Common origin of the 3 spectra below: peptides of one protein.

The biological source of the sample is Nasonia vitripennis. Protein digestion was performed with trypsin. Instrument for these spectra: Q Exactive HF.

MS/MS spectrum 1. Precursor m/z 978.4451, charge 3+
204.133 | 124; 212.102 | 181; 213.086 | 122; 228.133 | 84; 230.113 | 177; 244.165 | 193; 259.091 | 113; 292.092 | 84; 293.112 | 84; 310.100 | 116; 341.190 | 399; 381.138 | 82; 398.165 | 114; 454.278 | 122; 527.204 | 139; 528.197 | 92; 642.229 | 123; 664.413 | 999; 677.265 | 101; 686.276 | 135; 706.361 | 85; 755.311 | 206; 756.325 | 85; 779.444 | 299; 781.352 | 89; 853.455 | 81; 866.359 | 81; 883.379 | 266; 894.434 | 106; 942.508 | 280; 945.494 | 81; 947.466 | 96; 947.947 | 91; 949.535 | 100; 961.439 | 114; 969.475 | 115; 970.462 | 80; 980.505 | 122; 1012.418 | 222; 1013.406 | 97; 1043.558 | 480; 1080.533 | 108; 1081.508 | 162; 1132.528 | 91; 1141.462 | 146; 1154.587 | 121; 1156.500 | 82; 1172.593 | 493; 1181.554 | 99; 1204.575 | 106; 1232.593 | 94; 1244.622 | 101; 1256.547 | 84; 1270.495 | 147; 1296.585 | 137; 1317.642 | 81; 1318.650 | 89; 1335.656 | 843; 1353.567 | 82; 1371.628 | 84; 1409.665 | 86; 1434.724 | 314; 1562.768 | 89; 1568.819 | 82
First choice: NPDAEDLQEEETQVYETYDPLLHGK
ID confidence: 95%
Competing matches: -
Fragment matches: [(204.13, "y2"), (341.19, "y3"), (454.28, "y4"), (664.41, "y6"), (779.44, "y7"), (942.51, "y8"), (1043.56, "y9"), (1172.59, "y10"), (1335.66, "y11"), (1434.72, "y12"), (1562.77, "y13"), (212.10, "b2"), (398.17, "b4"), (527.20, "b5"), (642.23, "b6"), (755.31, "b7"), (883.38, "b8"), (1012.42, "b9"), (1141.46, "b10"), (1270.50, "b11"), (1154.59, "y10-18"), (1317.64, "y11-18"), (1318.65, "y11-17"), (1081.51, "y18-17^2+"), (310.10, "b3-17"), (381.14, "b4-17"), (866.36, "b8-17"), (1353.57, "b12-18"), (213.09, "internal PD"), (228.13, "internal QV"), (230.11, "internal TQ"), (259.09, "internal EE"), (293.11, "internal YE")]

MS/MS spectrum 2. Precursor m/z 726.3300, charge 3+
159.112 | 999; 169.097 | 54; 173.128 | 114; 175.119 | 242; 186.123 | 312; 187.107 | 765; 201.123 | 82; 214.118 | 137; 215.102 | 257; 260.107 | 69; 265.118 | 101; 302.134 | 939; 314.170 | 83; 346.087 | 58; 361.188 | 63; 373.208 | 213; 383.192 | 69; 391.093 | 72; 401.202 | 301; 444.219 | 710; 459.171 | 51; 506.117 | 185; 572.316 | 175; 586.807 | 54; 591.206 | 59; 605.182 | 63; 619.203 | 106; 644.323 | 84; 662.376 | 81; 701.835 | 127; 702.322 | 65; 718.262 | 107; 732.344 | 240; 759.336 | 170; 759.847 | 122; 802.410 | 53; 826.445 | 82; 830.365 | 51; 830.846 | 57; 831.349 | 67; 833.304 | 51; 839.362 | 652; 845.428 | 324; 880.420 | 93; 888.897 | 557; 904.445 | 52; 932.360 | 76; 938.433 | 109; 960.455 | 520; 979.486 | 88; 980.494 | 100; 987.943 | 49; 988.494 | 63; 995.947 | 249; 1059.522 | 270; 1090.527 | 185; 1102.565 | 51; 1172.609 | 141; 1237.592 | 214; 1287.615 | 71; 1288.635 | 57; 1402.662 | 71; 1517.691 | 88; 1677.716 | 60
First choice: SVDVVC[Carbamidomethyl]DDDLVDLC[Carbamidomethyl]KPGDR
ID confidence: 99%
Competing matches: -
Fragment matches: [(175.12, "y1"), (444.22, "y4"), (572.32, "y5"), (732.34, "y6"), (845.43, "y7"), (960.46, "y8"), (1059.52, "y9"), (1172.61, "y10"), (586.81, "y10^2+"), (644.32, "y11^2+"), (1402.66, "y12"), (701.84, "y12^2+"), (1517.69, "y13"), (1677.72, "y14"), (839.36, "y14^2+"), (888.90, "y15^2+"), (938.43, "y16^2+"), (995.95, "y17^2+"), (187.11, "b2"), (302.13, "b3"), (401.20, "b4"), (830.37, "y14-18^2+"), (830.85, "y14-17^2+"), (169.10, "b2-18"), (383.19, "b4-18"), (159.11, "a2"), (373.21, "a4"), (215.10, "internal VD"), (260.11, "internal VC[Carbamidomethyl]"), (314.17, "internal VDV"), (346.09, "internal DDD"), (391.09, "internal C[Carbamidomethyl]DD"), (459.17, "internal DDDL"), (506.12, "internal C[Carbamidomethyl]DDD"), (831.35, "y14-17^2+ isotope")]

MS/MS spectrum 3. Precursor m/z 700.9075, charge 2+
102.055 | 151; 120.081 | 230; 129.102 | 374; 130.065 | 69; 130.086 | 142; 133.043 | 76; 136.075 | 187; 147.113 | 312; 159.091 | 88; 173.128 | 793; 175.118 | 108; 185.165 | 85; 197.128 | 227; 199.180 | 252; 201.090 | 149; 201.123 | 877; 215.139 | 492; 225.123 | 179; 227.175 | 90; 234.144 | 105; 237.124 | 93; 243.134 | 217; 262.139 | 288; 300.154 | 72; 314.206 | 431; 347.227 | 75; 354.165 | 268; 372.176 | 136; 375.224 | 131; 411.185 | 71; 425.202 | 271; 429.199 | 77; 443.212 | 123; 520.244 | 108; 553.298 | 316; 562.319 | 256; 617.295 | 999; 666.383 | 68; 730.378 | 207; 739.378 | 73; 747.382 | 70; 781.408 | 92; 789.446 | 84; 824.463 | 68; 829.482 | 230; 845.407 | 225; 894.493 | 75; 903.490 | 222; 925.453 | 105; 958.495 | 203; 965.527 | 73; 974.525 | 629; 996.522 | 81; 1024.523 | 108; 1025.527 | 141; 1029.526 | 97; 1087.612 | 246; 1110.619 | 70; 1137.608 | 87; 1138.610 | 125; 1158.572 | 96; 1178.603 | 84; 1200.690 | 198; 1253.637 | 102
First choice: TVLIANNISQLSK
ID confidence: 99%
Competing matches: -
Fragment matches: [(147.11, "y1"), (234.14, "y2"), (347.23, "y3"), (562.32, "y5"), (789.45, "y7"), (903.49, "y8"), (974.53, "y9"), (1087.61, "y10"), (1200.69, "y11"), (201.12, "b2"), (314.21, "b3"), (129.10, "y1-18"), (130.09, "y1-17"), (173.13, "a2")]
Likely co-fragmented peptide: EIEALDLPPM[Oxidation]EK (2+, m/z 700.85): b2 243.13, b3 372.18, b4 443.21, y4 520.24, y5 617.30, y6 730.38, y7 845.41, y8 958.50, y9 1029.53, y10 1158.57

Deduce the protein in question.
DNA replication licensing factor MCM3 (100115910, A0A7M7G1V1).

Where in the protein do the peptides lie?
SVDVVCDDDLVDLCKPGDR (214-232), TVLIANNISQLSK (256-268), NPDAEDLQEEETQVYETYDPLLHGK (530-554).

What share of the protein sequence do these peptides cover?
The peptides include 57 of the 816 residues of the protein (7%).